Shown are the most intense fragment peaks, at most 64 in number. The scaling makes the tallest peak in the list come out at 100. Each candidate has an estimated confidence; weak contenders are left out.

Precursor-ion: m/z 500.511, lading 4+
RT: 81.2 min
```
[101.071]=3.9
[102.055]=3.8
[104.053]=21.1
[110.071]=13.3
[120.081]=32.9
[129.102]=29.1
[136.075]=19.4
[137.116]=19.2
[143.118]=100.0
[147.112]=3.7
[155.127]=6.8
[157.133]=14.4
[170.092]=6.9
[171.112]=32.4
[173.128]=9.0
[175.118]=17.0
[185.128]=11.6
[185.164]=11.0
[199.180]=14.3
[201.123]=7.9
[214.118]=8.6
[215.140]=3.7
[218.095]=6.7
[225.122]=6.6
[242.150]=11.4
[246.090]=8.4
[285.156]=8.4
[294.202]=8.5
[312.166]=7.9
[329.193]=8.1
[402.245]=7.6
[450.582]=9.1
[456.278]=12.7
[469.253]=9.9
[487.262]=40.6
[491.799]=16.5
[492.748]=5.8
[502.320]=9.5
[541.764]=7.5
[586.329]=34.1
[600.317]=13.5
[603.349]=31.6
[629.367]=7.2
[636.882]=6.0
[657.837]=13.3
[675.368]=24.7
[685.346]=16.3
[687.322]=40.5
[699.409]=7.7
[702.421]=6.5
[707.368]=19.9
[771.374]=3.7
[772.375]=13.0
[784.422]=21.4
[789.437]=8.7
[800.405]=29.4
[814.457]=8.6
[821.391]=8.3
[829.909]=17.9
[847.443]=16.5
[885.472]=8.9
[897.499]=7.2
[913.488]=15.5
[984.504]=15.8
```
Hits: {"GLAVNMVDSKHSMNILNR": 0.99}
Mods: none | Molecular formula: C83H143N27O26S2 | Monoisotopic mass: 1998.0139 Da | Explained intensity: 37% | Cleavages seen: 11 of 17
Fragment assignments: 104.053 (Imm-M); 110.071 (Imm-H); 143.118 (a2+); 171.112 (b2+); 175.118 (y1+); 242.150 (b3+); 285.156 (internal AVN); 402.245 (y3+); 492.748 (y8++); 600.317 (y10++); 629.367 (y5+); 657.837 (y11++); 707.368 (y12++); 800.405 (b8+); 821.391 (y14-NH3++); 829.909 (y14++); 847.443 (y7+); 984.504 (y8+)

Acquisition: The sample is from Homo sapiens. Conditions of this sample: material: UPS1 protein standard spike-in; dose: 600 fmol UPS1; method: Q Exactive shotgun LC-MS/MS. Digest: trypsin. Fragmentation mode: HCD.